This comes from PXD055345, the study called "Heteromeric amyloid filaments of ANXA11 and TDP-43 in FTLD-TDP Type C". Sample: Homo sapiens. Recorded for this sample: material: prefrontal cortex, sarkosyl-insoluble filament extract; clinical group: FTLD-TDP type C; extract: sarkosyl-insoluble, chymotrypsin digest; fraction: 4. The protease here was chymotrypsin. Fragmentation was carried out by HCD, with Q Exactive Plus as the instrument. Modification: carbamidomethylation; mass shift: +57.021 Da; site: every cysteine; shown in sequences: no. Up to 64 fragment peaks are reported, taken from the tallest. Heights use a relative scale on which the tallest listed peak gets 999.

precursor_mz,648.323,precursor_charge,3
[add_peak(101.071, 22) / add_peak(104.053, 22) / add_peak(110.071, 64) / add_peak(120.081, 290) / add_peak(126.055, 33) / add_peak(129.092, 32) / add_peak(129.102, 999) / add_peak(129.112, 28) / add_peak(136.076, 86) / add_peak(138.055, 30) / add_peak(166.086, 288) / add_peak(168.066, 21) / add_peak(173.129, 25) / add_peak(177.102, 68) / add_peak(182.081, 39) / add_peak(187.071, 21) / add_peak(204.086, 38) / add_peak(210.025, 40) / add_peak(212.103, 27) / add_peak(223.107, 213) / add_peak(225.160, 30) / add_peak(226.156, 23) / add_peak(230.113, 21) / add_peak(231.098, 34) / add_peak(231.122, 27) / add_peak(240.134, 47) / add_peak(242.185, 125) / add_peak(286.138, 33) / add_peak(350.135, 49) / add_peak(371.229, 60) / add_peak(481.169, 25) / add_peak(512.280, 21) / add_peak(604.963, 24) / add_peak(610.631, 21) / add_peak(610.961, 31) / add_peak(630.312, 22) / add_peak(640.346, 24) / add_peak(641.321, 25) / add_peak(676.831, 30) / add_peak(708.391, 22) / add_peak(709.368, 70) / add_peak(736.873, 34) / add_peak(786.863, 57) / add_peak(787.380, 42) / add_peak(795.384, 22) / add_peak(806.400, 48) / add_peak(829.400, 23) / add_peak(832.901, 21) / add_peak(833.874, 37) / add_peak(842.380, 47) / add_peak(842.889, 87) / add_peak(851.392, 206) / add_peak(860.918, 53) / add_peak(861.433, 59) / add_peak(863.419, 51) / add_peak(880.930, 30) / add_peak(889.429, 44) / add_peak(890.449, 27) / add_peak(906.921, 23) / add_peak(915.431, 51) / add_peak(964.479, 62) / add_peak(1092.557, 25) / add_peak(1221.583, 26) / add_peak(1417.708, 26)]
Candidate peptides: {"LKEGYMEKTGPKQTEGF": "confident, 99%"}
Modifications: none
Explained intensity: 52%
Bonds covered: 11 of 16
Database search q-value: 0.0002
Measured neutral mass: 1941.947 Da
Residues the ladder does not order: G4-Y5, P11-E15
Identified fragments:
[add_peak(101.071, 22) <imm. Q> / add_peak(104.053, 22) <imm. M> / add_peak(110.071, 64) <unknown> / add_peak(120.081, 290) <imm. F> / add_peak(126.055, 33) <unknown> / add_peak(129.092, 32) <unknown> / add_peak(129.102, 999) <unknown> / add_peak(129.112, 28) <unknown> / add_peak(136.076, 86) <imm. Y> / add_peak(138.055, 30) <unknown> / add_peak(166.086, 288) <y1+> / add_peak(168.066, 21) <unknown> / add_peak(173.129, 25) <unknown> / add_peak(177.102, 68) <unknown> / add_peak(182.081, 39) <unknown> / add_peak(187.071, 21) <internal EG> / add_peak(204.086, 38) <unknown> / add_peak(210.025, 40) <unknown> / add_peak(212.103, 27) <internal QT-H2O> / add_peak(223.107, 213) <y2+> / add_peak(225.160, 30) <b2-NH3+> / add_peak(226.156, 23) <internal PK> / add_peak(230.113, 21) <internal QT> / add_peak(231.098, 34) <internal TE> / add_peak(231.122, 27) <unknown> / add_peak(240.134, 47) <unknown> / add_peak(242.185, 125) <b2+> / add_peak(286.138, 33) <unknown> / add_peak(350.135, 49) <internal EGY> / add_peak(371.229, 60) <b3+> / add_peak(481.169, 25) <unknown> / add_peak(512.280, 21) <unknown> / add_peak(604.963, 24) <unknown> / add_peak(610.631, 21) <unknown> / add_peak(610.961, 31) <unknown> / add_peak(630.312, 22) <unknown> / add_peak(640.346, 24) <unknown> / add_peak(641.321, 25) <internal PKQTEG> / add_peak(676.831, 30) <y12++> / add_peak(708.391, 22) <unknown> / add_peak(709.368, 70) <unknown> / add_peak(736.873, 34) <b13-H2O++> / add_peak(786.863, 57) <y14++> / add_peak(787.380, 42) <unknown> / add_peak(795.384, 22) <unknown> / add_peak(806.400, 48) <y7+> / add_peak(829.400, 23) <unknown> / add_peak(832.901, 21) <unknown> / add_peak(833.874, 37) <unknown> / add_peak(842.380, 47) <y15-H2O++> / add_peak(842.889, 87) <y15-NH3++> / add_peak(851.392, 206) <b7+> / add_peak(860.918, 53) <b15++> / add_peak(861.433, 59) <unknown> / add_peak(863.419, 51) <y8+> / add_peak(880.930, 30) <b16-NH3++> / add_peak(889.429, 44) <b16++> / add_peak(890.449, 27) <unknown> / add_peak(906.921, 23) <y16-NH3++> / add_peak(915.431, 51) <y16++> / add_peak(964.479, 62) <y9+> / add_peak(1092.557, 25) <y10+> / add_peak(1221.583, 26) <y11+> / add_peak(1417.708, 26) <unknown>]